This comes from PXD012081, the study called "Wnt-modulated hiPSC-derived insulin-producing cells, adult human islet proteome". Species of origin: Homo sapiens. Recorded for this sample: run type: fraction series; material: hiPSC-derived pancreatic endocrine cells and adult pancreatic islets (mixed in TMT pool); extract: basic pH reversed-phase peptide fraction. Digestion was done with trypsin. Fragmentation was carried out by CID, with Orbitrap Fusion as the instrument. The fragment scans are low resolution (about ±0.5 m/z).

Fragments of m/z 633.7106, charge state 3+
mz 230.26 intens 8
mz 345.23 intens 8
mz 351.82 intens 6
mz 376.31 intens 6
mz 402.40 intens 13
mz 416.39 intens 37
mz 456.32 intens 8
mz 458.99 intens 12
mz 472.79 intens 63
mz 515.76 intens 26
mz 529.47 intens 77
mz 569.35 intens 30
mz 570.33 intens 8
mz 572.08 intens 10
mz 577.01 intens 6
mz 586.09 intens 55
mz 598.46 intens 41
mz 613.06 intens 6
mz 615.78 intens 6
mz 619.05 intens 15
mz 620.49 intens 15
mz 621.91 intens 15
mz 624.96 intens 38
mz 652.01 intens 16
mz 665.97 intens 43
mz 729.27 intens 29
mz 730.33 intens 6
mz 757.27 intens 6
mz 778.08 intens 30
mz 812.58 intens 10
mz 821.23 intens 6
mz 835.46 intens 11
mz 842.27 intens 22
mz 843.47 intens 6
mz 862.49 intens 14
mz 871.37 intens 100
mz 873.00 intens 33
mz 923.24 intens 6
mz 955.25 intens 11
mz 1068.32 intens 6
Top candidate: [TMT6plex]-DK[TMT6plex]ELLIC[Carbamidomethyl]PPVTR (confidence 99%)
Mods: a TMT 6/10/11-plex tag on the N-terminus, a TMT 6/10/11-plex tag on K2 and carbamidomethylation on C7 | Monoisotopic mass: 1898.1065 Da | Error: +1.8 ppm | Share of listed intensity explained: 51% | Neutral mass: 1898.110 Da
Marked peaks: b1 at 345.23, b2++ at 351.82, b3++ at 416.39, b4++ at 472.79, b5++ at 529.47, y5 at 569.35, y5 M+1 at 570.33, b6++ at 586.09, b7++ at 665.97, y6 at 729.27, y6 M+1 at 730.33, y11++ at 778.08, b10++ at 812.58, y7 at 842.27, y8 at 955.25, y9 at 1068.32